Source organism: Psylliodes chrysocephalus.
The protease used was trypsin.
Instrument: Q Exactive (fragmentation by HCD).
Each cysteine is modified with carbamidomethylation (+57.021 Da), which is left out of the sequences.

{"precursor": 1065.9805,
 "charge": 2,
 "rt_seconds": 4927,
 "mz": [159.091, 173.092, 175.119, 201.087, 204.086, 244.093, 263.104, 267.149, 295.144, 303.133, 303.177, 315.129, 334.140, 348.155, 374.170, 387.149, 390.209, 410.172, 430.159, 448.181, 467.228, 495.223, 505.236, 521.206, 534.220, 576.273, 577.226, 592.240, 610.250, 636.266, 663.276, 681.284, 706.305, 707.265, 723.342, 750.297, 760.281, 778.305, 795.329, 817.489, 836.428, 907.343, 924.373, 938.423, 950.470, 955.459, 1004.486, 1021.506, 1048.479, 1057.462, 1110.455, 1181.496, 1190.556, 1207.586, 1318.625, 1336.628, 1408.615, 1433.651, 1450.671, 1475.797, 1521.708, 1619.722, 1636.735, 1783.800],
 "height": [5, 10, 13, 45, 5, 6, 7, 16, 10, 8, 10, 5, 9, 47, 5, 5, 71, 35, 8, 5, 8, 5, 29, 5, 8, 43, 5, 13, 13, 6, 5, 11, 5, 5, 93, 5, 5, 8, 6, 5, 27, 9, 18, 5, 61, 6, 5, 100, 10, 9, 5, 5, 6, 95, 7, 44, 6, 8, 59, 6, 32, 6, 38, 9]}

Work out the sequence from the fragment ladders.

The uncharged mass of the precursor at m/z 1065.9805 (2+) is 2129.946 Da.

y ladder from the C-terminus, baseline water + proton = 19.018:
y1 175.119: +156.101 = R
y(n) 303.177: +128.058 = a gap, perhaps Q, or A + G
y(n) 390.209: +87.032 = S
y(n) 505.236: +115.027 = D
y(n) 576.273: +71.037 = A
y(n) 723.342: +147.069 = F
y(n) 836.428: +113.086 = L/I
y(n) 950.470: +114.042 = N
y(n) 1021.506: +71.036 = A
y(n) 1207.586: +186.080 = W
y(n) 1336.628: +129.042 = E
y(n) 1450.671: +114.043 = N
y(n) 1521.708: +71.037 = A
y(n) 1636.735: +115.027 = D
y(n) 1783.800: +147.065 = F
Remaining mass between the last y ion and MH+: 347.15 = an unresolved gap

In the b series, reading runs from the N-terminus and begins at a proton (1.007):
b2 201.087: +200.080 = a gap, perhaps A + E
b3 348.155: +147.068 = F
b4 495.223: +147.068 = F
b5 610.250: +115.027 = D
b6 681.284: +71.034 = A
b7 795.329: +114.045 = N
b8 924.373: +129.044 = E
b9 1110.455: +186.082 = W
b10 1181.496: +71.041 = A
b12 1408.615: +227.119 = a gap, perhaps A + R, or L/I + N, or Q + V

That gives (200.080 Da)FFDANEWANLFADS(128.058 Da)R; these steps do not settle the rest. I and L are not distinguished.

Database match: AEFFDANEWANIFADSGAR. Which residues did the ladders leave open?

200.080 = AE (calculated 200.080)
128.058 = GA (calculated 128.059)
Calculated mass 2129.944 Da; observed 2129.946 Da.

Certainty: very high, 99%
Peak assignments: W immonium (159.091) | a2 (173.092) | y1 (175.119) | b2 (201.087) | NE internal (244.093) | FD internal (263.104) | FF-CO internal (267.149) | FF internal (295.144) | y3 (303.177) | ANE internal (315.129) | FDA internal (334.140) | b3 (348.155) | y4 (390.209) | FFD internal (410.172) | DANE internal (430.159) | FDAN internal (448.181) | y9-NH3++ (467.228) | b4 (495.223) | y5 (505.236) | y6 (576.273) | b5-H2O (592.240) | b5 (610.250) | b6-H2O (663.276) | b6 (681.284) | y7 (723.342) | b7-NH3 (778.305) | b7 (795.329) | y8 (836.428) | b8-NH3 (907.343) | b8 (924.373) | y9 (950.470) | y10-NH3 (1004.486) | y10 (1021.506) | parent-NH3++ (1057.462) | b9 (1110.455) | b10 (1181.496) | y11-NH3 (1190.556) | y11 (1207.586) | y12-H2O (1318.625) | y12 (1336.628) | b12 (1408.615) | y13-NH3 (1433.651) | y13 (1450.671) | y14 (1521.708) | y15-NH3 (1619.722) | y15 (1636.735) | y16 (1783.800)